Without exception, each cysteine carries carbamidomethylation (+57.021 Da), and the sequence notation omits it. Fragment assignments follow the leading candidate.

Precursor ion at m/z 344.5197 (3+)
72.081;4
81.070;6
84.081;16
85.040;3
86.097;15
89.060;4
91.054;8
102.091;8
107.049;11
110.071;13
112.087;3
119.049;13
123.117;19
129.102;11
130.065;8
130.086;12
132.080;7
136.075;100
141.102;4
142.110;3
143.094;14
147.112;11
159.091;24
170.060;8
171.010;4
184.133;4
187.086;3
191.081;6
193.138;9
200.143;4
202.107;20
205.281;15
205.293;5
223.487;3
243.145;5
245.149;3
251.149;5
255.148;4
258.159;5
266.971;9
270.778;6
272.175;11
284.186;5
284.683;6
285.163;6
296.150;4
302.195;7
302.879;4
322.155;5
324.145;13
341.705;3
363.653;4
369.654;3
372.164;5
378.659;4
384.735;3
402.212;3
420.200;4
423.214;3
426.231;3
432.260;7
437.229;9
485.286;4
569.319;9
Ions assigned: y1+ = 147.112, y3+ = 432.260, y4+ = 569.319, y4++ = 285.163, y5++ = 341.705, y1-H2O+ = 129.102, y1-NH3+ = 130.086, y6-NH3++ = 426.231, a2+ = 322.155, int(HWV) = 423.214, int(WIH) = 437.229, imm(V) = 72.081, imm(K-NH3) = 84.081, imm(L/I) = 86.097, imm(H) = 110.071, imm(Y) = 136.075, imm(W) = 159.091
Possible sequences:
1. YWIHWVK (prob. 60%)
Precursor neutral mass: 1030.537 Da

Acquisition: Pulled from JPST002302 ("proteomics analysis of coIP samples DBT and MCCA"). Species: Mus musculus. The sample: genotype: wild type; treatment: IgG control pull-down. Digestion enzyme: trypsin. These are HCD spectra acquired on Q Exactive.